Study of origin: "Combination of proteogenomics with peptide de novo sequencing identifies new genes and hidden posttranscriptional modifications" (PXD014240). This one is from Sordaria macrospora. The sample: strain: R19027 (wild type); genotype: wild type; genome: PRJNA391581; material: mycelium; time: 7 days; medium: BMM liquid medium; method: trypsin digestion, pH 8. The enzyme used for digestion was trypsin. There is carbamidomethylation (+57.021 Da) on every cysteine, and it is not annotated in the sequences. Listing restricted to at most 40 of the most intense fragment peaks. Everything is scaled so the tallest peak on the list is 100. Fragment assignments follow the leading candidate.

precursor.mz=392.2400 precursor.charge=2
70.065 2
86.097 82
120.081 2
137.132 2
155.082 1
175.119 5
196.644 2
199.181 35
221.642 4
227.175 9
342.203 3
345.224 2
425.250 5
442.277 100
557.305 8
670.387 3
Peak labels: [(442.28, "y4"), (86.10, "immonium L/I"), (199.18, "a2"), (227.18, "b2"), (557.31, "y5"), (425.25, "y4-NH3"), (175.12, "y1"), (221.64, "y4²⁺"), (670.39, "y6"), (342.20, "b3"), (70.07, "immonium P")]
Hits:
1. IIDVAPR	95%
Formula: C35H62N10O10
From protein: F-box domain-containing protein (SMACR_03920, A0A8S8ZZU2)
Protein's organism: Sordaria macrospora
Order taken from the database: V4-P6